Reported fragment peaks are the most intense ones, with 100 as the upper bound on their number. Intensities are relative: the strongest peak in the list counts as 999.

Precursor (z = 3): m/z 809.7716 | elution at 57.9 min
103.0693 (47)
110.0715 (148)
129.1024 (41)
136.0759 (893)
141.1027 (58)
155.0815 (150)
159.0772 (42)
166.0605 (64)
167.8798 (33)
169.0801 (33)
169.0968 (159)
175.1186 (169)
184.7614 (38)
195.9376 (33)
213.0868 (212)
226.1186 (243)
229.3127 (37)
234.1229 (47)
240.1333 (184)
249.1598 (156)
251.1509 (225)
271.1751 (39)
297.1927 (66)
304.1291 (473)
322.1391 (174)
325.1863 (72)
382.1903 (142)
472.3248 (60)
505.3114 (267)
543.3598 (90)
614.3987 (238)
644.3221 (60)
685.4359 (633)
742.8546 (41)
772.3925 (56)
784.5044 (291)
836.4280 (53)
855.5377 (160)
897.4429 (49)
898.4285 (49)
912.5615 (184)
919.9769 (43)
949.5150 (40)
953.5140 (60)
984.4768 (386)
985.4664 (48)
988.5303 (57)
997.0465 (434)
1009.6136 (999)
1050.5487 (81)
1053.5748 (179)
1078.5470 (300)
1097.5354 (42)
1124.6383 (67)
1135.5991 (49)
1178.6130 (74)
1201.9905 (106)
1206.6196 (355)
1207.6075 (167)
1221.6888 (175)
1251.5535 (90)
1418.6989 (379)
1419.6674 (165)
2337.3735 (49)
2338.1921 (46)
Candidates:
- ASYISSARLEQPDPGAVAAAAILR	99%
Mods: none; Chemical formula: C106H175N31O34; Calculated monoisotopic mass: 2426.2918 Da; Precursor error: +0.5 ppm; Matched intensity: 71%; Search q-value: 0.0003; Source protein: Triokinase/FMN cyclase (TKFC, Q3LXA3); Neutral mass: 2426.293 Da
Interpreted peaks: y1 = 175.1186, y4 = 472.3248, y5 = 543.3598, y6 = 614.3987, y7 = 685.4359, y8 = 784.5044, y9 = 855.5377, y10 = 912.5615, y11 = 1009.6136, y11^2 = 505.3114, y12 = 1124.6383, y13 = 1221.6888, y19^2 = 953.5140, y20^2 = 997.0465, y21^2 = 1053.5748, y23^2 = 1178.6130, b2 = 159.0772, b3 = 322.1391, b8 = 836.4280, b9 = 949.5150, b10 = 1078.5470, b11 = 1206.6196, b13 = 1418.6989, y2-NH3 = 271.1751, y20-NH3^2 = 988.5303, b3-H2O = 304.1291, PG internal = 155.0815, PD internal = 213.0868, QP internal = 226.1186, PGAV internal = 325.1863, imm. Y = 136.0759

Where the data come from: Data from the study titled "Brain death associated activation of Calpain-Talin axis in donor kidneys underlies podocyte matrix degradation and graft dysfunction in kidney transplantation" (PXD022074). This one is from Homo sapiens. Conditions of this sample: run type: fraction series; material: kidney cortex biopsy, pooled; fraction: gel slice 12. The peptides come from proteins digested with trypsin. Data were collected on Q Exactive HF.